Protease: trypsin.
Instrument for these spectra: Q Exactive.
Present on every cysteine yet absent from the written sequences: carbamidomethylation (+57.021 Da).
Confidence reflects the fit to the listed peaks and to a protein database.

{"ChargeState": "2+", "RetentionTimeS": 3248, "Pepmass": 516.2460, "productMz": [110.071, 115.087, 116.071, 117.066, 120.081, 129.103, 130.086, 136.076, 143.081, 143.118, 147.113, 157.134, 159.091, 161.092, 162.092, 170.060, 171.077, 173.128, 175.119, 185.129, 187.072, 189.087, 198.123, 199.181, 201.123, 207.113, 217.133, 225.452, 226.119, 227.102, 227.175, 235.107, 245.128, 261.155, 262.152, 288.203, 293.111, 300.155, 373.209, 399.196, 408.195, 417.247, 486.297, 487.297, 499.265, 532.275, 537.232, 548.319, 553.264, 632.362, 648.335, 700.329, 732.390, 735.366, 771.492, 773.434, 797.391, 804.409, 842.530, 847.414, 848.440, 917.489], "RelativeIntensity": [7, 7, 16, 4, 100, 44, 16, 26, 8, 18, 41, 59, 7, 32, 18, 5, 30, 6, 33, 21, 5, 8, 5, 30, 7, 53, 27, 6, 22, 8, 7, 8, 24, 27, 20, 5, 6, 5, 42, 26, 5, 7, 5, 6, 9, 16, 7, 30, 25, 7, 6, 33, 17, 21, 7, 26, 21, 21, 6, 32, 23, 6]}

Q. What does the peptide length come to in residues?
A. Length: 8 residues.

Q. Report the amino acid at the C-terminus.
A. Lysine, K.

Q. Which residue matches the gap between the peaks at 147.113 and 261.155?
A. Delta = 114.042; match: asparagine (N) (residue mass 114.043).

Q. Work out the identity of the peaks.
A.
120.081,imm(F)
129.103,y1-H2O
130.086,y1-NH3
136.076,imm(Y)
147.113,y1
207.113,a2
235.107,b2
261.155,y2
399.196,y6 2+
408.195,int(PFY)
537.232,int(PFYE)
553.264,y4
700.329,y5
797.391,y6

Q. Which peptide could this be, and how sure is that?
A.
- FSPFYENK (prob. 98%)

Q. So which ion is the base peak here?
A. m/z 120.081 is imm(F): the immonium ion of phenylalanine.